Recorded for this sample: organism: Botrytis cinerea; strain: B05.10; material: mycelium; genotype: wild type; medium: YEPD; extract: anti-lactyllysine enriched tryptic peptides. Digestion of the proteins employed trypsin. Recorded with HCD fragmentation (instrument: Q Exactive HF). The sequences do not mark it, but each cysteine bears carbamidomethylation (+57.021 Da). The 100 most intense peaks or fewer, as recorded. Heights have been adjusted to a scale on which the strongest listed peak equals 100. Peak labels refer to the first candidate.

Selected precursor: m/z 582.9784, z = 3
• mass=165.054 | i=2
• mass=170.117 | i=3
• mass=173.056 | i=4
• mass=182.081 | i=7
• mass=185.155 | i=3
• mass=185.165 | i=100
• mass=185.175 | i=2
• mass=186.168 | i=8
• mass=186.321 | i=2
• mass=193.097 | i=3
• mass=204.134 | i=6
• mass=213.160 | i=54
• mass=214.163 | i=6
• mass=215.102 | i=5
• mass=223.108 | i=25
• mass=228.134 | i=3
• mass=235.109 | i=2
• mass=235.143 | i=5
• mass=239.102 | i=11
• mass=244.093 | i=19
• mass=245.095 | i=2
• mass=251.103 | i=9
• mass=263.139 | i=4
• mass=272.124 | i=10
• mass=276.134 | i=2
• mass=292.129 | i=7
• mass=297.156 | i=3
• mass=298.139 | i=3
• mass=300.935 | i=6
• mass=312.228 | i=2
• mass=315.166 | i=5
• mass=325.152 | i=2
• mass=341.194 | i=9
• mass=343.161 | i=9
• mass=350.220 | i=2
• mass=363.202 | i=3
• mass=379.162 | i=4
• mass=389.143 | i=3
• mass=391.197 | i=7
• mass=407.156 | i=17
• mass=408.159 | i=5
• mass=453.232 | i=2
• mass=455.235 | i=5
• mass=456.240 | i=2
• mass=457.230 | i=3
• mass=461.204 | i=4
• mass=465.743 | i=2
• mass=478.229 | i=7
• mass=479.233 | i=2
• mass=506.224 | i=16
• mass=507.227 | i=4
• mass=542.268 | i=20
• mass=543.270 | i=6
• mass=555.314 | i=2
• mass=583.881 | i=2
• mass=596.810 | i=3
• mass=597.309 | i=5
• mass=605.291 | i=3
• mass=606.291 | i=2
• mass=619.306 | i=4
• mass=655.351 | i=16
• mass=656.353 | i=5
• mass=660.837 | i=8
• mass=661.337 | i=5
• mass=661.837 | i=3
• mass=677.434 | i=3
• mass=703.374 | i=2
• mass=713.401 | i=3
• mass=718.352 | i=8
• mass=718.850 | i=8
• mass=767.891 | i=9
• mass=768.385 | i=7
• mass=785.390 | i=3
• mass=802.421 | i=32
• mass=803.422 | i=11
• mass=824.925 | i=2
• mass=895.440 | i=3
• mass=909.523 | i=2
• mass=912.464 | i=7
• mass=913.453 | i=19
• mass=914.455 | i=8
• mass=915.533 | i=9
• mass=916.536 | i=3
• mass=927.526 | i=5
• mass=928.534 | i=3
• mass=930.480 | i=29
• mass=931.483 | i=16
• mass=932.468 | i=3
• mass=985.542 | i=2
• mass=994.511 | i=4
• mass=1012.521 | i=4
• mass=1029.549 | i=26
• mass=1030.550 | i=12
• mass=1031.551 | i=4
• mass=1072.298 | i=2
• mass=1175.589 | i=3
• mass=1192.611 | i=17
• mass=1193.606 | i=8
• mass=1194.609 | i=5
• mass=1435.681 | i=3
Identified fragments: 204.134: y2 +GK, 341.194: y3 +H, 455.235: y4 +N, 542.268: y5 +S, 655.351: y6 +L, 802.421: y7 +F, 930.480: y8 +Q, 465.743: y8(2+), 1029.549: y9 +V, 1192.611: y10 +Y, 596.810: y10(2+), 660.837: y12(2+) +GA, 718.352: y13(2+) +D, 767.891: y14(2+) +V, 213.160: b2 +VL, 312.228: b3 +V, 555.314: b6 +DGA, 785.390: y7-NH3, 912.464: y8-H2O, 913.453: y8-NH3, 457.230: y8-NH3(2+), 1012.521: y9-NH3, 1175.589: y10-NH3, 185.165: a2, 173.056: int DG, 215.102: int VD, 228.134: int VQ, 235.109: int AY, 235.143: int YV-CO, 244.093: int DGA, 263.139: int YV, 272.124: int VDG, 276.134: int QF, 292.129: int GAY, 297.156: int LSN-H2O, 315.166: int LSN, 343.161: int VDGA, 391.197: int YVQ, 407.156: int DGAY, 186.168: a2 M+1, 214.163: b2 M+1, 245.095: int DGA M+1, 408.159: int DGAY M+1, 456.240: y4 M+1, 543.270: y5 M+1, 656.353: y6 M+1, 661.337: y12(2+) M+1, 661.837: y12(2+) M+2, 718.850: y13(2+) M+1, 803.422: y7 M+1, 914.455: y8-NH3 M+1, 931.483: y8 M+1, 1030.550: y9 M+1, 1031.551: y9 M+2, 1193.606: y10 M+1, 1194.609: y10 M+2
Best hit: VLVDGAYVQFLSNHGK (0.99)
Modifications: none
Formula: C80H123N21O23
Calculated mass: 1745.9101 Da
Mass error: +1.9 ppm
Explained intensity: 75%
Cleavages seen: 12 of 15
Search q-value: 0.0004
Measured neutral mass: 1745.913 Da
Residues whose order the peaks leave open: V1-L2, G5-A6, G15-K16